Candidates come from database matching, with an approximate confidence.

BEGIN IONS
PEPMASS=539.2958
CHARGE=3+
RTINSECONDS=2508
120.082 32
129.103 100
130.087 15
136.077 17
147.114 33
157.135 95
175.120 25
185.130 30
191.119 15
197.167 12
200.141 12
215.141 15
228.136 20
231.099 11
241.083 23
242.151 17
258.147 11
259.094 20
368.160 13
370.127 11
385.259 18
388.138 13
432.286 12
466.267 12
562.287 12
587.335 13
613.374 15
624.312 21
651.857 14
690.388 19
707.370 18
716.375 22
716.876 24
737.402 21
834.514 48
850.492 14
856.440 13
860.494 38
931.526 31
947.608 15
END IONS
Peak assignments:
129.103  y1-H2O
130.087  y1-NH3
147.114  y1
157.135  a2
185.130  b2
242.151  int. LAG
258.147  y2-H2O
370.127  int. EEE-H2O
388.138  int. EEE
466.267  y9++
562.287  y5
587.335  y11++
651.857  y12++
690.388  y6
707.370  y13-H2O++
716.375  y13++
716.876  y13++ iso1
860.494  y8
931.526  y9
ID: ALEEELAGLKNTAEK (firm)
Molecular formula: C69H118N18O26 | Calculated mass: 1614.8465 Da | Precursor mass error: +11.8 ppm | Matched intensity: 57% | Bond coverage: 8 of 14 | Species: Homo sapiens | Measured neutral mass: 1614.866 Da | Order not shown by the fragments: A1-L2, E5-L6, G8-L9, N11-E14

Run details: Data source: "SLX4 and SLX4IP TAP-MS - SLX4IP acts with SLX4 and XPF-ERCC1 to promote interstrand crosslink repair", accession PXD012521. The sample is from Homo sapiens. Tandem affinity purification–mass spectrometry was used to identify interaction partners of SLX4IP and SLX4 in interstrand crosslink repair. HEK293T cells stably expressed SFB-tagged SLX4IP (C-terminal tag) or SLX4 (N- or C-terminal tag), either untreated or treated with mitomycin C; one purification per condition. Conditions of this sample: strain: HEK293T; material: cells; treatment: mitomycin C; dose: 100 ng/ml; time: 24 h; extract: tandem affinity purification (streptavidin and S-protein beads). Digested with trypsin. Instrument and fragmentation method: Q Exactive, HCD.